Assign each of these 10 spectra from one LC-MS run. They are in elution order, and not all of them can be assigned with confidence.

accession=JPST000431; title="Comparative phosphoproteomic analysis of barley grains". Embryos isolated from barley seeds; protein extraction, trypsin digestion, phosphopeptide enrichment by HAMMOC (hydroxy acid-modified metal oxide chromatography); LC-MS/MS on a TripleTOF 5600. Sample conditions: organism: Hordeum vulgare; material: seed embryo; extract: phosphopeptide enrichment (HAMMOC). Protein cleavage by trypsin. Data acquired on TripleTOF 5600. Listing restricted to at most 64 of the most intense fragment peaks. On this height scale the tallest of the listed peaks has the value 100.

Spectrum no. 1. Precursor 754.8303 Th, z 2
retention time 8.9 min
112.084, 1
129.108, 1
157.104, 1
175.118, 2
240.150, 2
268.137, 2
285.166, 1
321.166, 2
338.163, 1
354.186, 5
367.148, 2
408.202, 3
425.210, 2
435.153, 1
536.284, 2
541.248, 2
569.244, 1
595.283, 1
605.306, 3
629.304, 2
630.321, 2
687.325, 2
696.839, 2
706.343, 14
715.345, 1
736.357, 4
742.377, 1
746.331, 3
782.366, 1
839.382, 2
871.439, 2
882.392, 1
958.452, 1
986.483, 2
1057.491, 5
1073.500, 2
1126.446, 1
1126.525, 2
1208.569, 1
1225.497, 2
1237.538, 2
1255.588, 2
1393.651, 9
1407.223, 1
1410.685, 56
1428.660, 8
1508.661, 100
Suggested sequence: RQS(ph)GEELGFSYR 90%
Chemical formula: C61H94N19O24P
Fragment ions: 175.118 y1 | 268.137 b2-NH3 | 285.166 b2 | 354.186 b3-H3PO4 | 425.210 y3 | 629.304 y5 | 742.377 y6 | 782.366 b7-H3PO4 | 871.439 y7 | 1057.491 y9 | 1073.500 b10-H3PO4 | 1126.525 y10-H3PO4

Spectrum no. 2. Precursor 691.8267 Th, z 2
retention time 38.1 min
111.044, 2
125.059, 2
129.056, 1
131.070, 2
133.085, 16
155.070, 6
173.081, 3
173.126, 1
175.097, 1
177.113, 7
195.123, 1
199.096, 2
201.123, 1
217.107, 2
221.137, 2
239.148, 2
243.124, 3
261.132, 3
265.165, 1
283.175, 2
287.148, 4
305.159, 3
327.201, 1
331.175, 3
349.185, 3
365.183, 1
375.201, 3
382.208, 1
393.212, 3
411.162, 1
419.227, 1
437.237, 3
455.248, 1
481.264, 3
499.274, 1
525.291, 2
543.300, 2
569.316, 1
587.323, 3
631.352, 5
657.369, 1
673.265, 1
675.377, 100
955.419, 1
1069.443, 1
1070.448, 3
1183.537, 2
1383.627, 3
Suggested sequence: LSIDDELVSS(ph)PK 85%
Chemical formula: C56H96N13O25P
Fragment ions: 173.126 a2 | 201.123 b2 | 411.162 y3 | 1069.443 y9

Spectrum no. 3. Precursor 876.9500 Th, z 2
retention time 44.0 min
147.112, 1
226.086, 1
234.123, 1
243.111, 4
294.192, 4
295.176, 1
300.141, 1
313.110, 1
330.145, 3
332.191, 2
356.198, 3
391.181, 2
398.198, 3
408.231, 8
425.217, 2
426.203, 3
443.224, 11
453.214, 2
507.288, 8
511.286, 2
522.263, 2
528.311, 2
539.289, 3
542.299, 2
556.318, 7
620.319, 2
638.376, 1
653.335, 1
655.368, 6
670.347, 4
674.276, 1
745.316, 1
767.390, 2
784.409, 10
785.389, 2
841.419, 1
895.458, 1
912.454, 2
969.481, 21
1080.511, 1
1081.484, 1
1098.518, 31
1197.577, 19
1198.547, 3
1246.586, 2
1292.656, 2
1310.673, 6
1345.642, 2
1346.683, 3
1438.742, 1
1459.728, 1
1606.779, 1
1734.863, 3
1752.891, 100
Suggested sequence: LSNQLVEGQNYVNFK 99%
Chemical formula: C78H121N21O25
Fragment ions: 147.112 y1 | 408.231 y3 | 425.217 b4-H2O | 426.203 b4-NH3 | 443.224 b4 | 507.288 y4 | 528.311 a5 | 539.289 b5-NH3 | 556.318 b5 | 653.335 y5-NH3 | 655.368 b6 | 670.347 y5 | 767.390 b7-NH3 | 784.409 b7 | 912.454 y7 | 969.481 b9 | 1080.511 y9-H2O | 1081.484 y9-NH3 | 1098.518 y9 | 1197.577 y10 | 1246.586 b11 | 1292.656 y11-H2O | 1310.673 y11 | 1438.742 y12 | 1459.728 b13 | 1606.779 b14 | 1752.891 precursor

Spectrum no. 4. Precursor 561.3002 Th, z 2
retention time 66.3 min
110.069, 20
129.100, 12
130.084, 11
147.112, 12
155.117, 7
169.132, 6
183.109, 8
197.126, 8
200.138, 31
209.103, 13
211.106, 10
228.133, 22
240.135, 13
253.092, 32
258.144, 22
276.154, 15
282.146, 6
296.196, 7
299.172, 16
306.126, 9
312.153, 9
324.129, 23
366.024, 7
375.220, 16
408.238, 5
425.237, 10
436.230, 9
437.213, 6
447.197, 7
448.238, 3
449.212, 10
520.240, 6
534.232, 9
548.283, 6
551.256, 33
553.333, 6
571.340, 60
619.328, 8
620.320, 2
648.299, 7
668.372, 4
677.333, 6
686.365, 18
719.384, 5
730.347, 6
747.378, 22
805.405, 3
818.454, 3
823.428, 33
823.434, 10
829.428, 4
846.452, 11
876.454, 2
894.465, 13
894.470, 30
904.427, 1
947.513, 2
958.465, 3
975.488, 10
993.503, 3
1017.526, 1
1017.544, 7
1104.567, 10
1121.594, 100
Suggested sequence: NLAHDPVVEK 99%
Chemical formula: C49H80N14O16
Fragment ions: 110.069 Imm-H | 129.100 y1-H2O | 130.084 y1-NH3 | 147.112 y1 | 169.132 int. PV-CO | 197.126 int. PV | 200.138 a2 | 209.103 int. AH | 211.106 b2-NH3 | 228.133 b2 | 253.092 int. HD | 258.144 y2-H2O | 276.154 y2 | 282.146 b3-NH3 | 296.196 int. PVV | 299.172 b3 | 312.153 int. DPV | 324.129 int. AHD | 375.220 y3 | 425.237 int. PVVE | 436.230 b4 | 437.213 int. LAHD | 449.212 int. HDPV | 534.232 b5-NH3 | 551.256 b5 | 553.333 y5-H2O | 571.340 y5 | 648.299 b6 | 668.372 y6-H2O | 686.365 y6 | 719.384 a7 | 730.347 b7-NH3 | 747.378 b7 | 805.405 y7-H2O | 818.454 a8 | 823.428 y7 | 829.428 b8-NH3 | 846.452 b8 | 876.454 y8-H2O | 894.470 y8 | 958.465 b9-NH3 | 975.488 b9 | 1121.594 precursor

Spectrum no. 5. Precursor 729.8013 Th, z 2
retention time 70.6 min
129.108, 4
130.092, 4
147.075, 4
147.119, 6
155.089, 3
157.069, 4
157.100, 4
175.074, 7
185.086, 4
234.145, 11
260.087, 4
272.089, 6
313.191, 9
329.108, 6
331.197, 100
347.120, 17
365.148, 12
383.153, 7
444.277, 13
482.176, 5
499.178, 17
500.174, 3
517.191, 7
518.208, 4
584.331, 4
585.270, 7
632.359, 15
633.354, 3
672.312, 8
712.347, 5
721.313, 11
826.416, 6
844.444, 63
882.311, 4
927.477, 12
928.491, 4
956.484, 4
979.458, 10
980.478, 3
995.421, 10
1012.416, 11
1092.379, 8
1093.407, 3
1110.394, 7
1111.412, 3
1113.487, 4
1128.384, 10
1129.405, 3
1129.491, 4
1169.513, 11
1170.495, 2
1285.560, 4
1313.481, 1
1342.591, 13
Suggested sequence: SSDGST(ph)PDSTLPSK 90%; else SSDGS(ph)TPDSTLPSK 10%
Chemical formula: C55H92N15O29P
Fragment ions (first sequence): 147.075 a2 | 175.074 b2 | 234.145 y2 | 260.087 int. SDG | 272.089 b3-H2O | 313.191 y3-H2O | 329.108 b4-H2O | 331.197 y3 | 347.120 b4 | 444.277 y4 | 517.191 b6-H3PO4 | 632.359 y6 | 826.416 y8-H2O | 844.444 y8 | 927.477 y9-H3PO4 | 1110.394 b11-H2O | 1169.513 y11

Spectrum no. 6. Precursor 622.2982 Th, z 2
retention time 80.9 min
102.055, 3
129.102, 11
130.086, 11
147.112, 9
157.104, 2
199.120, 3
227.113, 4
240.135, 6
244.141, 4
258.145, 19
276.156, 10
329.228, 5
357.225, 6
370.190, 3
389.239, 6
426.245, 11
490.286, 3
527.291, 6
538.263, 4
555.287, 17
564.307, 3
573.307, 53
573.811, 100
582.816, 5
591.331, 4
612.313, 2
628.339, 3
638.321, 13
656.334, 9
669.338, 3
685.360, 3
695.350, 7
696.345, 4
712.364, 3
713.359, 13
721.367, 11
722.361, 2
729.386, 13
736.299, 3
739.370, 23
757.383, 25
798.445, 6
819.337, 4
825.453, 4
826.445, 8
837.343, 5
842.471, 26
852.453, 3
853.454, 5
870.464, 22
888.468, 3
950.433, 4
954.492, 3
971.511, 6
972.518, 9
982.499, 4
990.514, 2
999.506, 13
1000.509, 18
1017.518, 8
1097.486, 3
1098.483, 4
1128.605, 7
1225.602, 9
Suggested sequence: RSIS(ph)ETTLEK 98%
Chemical formula: C48H87N14O22P
Fragment ions: 102.055 Imm-E | 129.102 y1-H2O | 130.086 y1-NH3 | 147.112 y1 | 227.113 b2-NH3 | 244.141 b2 | 258.145 y2-H2O | 276.156 y2 | 329.228 a3 | 357.225 b3 | 389.239 y3 | 426.245 b4-H3PO4 | 490.286 y4 | 555.287 b5-H3PO4 | 573.307 precursor-H3PO4++ | 591.331 y5 | 656.334 b6-H3PO4 | 736.299 b6-H2O | 757.383 b7-H3PO4 | 837.343 b7-H2O | 870.464 b8-H3PO4 | 950.433 b8-H2O | 999.506 b9-H3PO4 | 1097.486 b9

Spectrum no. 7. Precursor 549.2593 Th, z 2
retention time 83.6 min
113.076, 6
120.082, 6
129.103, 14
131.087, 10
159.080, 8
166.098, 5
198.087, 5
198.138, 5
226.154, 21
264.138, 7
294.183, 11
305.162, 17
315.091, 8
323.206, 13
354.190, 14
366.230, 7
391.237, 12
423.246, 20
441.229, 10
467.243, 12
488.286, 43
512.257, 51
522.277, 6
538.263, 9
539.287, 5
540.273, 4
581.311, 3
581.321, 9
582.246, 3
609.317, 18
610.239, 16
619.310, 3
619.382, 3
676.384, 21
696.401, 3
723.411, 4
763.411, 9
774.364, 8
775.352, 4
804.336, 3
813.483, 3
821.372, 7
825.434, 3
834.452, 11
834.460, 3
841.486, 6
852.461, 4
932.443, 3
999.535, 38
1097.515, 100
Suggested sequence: ASGARS(ph)PPKF 85%
Chemical formula: C45H73N14O16P
Fragment ions: 120.082 Imm-F | 159.080 b2 | 198.087 b3-H2O | 294.183 y2 | 305.162 b7-H3PO4++ | 391.237 y3 | 488.286 y4 | 512.257 b6-H3PO4 | 582.246 a6 | 609.317 b7-H3PO4 | 610.239 b6 | 804.336 b8 | 834.460 b9-H3PO4 | 841.486 y8-H3PO4 | 932.443 b9 | 1097.515 precursor

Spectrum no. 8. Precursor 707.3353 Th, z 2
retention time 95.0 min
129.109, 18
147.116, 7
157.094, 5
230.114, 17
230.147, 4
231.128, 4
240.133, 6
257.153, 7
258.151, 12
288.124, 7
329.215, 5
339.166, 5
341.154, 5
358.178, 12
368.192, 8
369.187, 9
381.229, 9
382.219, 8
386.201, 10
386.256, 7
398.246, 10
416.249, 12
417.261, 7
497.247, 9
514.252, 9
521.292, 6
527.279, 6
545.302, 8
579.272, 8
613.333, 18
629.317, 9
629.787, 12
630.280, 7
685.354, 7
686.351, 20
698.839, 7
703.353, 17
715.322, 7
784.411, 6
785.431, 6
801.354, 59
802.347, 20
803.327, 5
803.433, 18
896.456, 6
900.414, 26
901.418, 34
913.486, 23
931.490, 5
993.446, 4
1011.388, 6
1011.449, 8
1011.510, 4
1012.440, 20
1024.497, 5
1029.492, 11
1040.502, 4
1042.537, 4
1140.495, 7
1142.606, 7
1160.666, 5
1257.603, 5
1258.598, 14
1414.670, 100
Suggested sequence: GVTQQVSAESS(ph)LK 75%; else GVTQQVSAES(ph)SLK 25%
Fragment ions (first sequence): 157.094 b2 | 230.147 a3 | 240.133 b3-H2O | 329.215 y3-H3PO4 | 368.192 b4-H2O | 386.201 b4 | 416.249 y4-H3PO4 | 545.302 y5-H3PO4 | 613.333 b6 | 703.353 y7-H3PO4 | 801.354 y7 | 900.414 y8 | 1011.449 y9-NH3

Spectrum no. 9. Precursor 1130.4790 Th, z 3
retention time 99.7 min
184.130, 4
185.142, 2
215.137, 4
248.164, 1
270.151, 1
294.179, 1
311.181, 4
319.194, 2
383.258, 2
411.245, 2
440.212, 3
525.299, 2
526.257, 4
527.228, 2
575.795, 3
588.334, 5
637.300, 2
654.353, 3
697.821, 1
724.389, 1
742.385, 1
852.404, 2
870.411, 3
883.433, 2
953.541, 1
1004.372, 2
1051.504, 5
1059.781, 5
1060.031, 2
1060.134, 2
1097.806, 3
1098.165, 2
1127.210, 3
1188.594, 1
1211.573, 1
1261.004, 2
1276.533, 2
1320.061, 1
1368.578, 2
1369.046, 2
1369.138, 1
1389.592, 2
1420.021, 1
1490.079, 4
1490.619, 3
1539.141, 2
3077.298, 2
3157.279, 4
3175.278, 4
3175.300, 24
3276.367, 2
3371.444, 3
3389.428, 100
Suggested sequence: ITPVNESESSETDSDDSSDEDVPAKS(ph)PATATK 90%
Chemical formula: C133H214N35O66P
Fragment ions: 215.137 b2 | 248.164 y2 | 294.179 b3-H2O | 319.194 y3 | 440.212 int. PVNE | 525.299 b5 | 526.257 y10++ | 575.795 y11++ | 588.334 y6 | 654.353 b6 | 697.821 y13++ | 852.404 b8-H2O | 870.411 b8 | 883.433 y8 | 953.541 y10-H3PO4 | 1051.504 y10 | 1097.806 precursor-H3PO4+++ | 1389.592 b13 | 1490.079 y28++ | 1490.619 y29-H3PO4++ | 1539.141 y30-H3PO4++ | 3077.298 y30-H3PO4 | 3157.279 y30-H2O | 3175.300 y30 | 3276.367 y31

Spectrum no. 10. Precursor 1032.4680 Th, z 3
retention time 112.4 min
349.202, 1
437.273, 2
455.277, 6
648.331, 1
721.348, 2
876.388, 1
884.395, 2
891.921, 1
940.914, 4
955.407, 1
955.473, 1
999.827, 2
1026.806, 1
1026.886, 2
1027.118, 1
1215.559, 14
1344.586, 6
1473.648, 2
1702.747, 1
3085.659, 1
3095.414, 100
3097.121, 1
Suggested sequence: RSKT(ph)PASLQSQETQEEPYAYQDETTK 50%; else RS(ph)KTPASLQSQETQEEPYAYQDETTK 25%; else RSKTPAS(ph)LQSQETQEEPYAYQDETTK 5%; else RSKTPASLQS(ph)QETQEEPYAYQDETTK 5%
Fragment ions (first sequence): 349.202 y3 | 455.277 b4-H3PO4 | 648.331 b12-H3PO4++ | 721.348 b6 | 876.388 b15++ | 884.395 y7 | 891.921 b16-H3PO4++ | 940.914 b16++ | 999.827 precursor-H3PO4+++ | 1026.806 precursor-NH3+++ | 1215.559 y10 | 1344.586 y11 | 1473.648 y12 | 1702.747 y14